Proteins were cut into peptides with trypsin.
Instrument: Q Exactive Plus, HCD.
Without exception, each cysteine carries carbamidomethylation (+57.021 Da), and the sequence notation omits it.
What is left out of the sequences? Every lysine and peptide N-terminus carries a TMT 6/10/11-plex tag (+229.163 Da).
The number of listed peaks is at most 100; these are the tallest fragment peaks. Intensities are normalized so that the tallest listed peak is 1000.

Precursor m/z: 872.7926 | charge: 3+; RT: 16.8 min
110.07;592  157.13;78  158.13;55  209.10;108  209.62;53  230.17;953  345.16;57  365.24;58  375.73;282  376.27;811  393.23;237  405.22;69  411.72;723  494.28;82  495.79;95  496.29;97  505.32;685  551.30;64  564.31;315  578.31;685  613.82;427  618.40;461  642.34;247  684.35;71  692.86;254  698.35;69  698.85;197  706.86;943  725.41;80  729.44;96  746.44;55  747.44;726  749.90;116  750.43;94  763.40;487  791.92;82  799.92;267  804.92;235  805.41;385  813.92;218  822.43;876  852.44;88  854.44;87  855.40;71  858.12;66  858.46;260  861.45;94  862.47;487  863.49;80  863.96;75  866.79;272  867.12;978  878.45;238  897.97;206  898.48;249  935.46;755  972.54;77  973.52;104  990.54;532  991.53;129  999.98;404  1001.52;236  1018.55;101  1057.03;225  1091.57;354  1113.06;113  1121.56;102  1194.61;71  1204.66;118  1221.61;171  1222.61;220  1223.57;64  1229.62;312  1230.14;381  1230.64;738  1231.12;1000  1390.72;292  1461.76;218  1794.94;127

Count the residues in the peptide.
The peptide has 19 residues.

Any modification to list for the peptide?
No, nothing to report.

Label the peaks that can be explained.
376.27 y(1) +K
505.32 y(2) +E
618.40 y(3) +I
747.44 y(4) +E
862.47 y(5) +D
1091.57 y(7) +TQ
1204.66 y(8) +L
1390.72 y(10) +GE
1461.76 y(11) +A
799.92 y(12)++ +H
1794.94 y(14) +PV
897.97 y(14)++
393.23 b(1) +Y
494.28 b(2) +T
551.30 b(3) +G
822.43 b(5) +RD
411.72 b(5)++
1018.55 b(7) +PV
578.31 b(8)++ +H
613.82 b(9)++ +A
642.34 b(10)++ +G
706.86 b(11)++ +E
763.40 b(12)++ +L
813.92 b(13)++ +T
935.46 b(15)++ +QD
999.98 b(16)++ +E
1001.52 b(7)-NH3
698.35 b(11)-NH3++
804.92 b(13)-H2O++
365.24 a(1)
866.79 parent-H2O+++
867.12 parent-NH3+++
209.10 int(HA)
405.22 int(PVHA)
110.07 imm(H)
230.17 tag ion

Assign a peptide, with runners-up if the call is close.
YTGRDPVHAGELTQDEIEK
Certainty: 99%

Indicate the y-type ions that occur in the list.
y1, y2, y3, y4, y5, y7, y8, y10, y11, y12 and y14.

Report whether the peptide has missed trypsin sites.
1, after R4.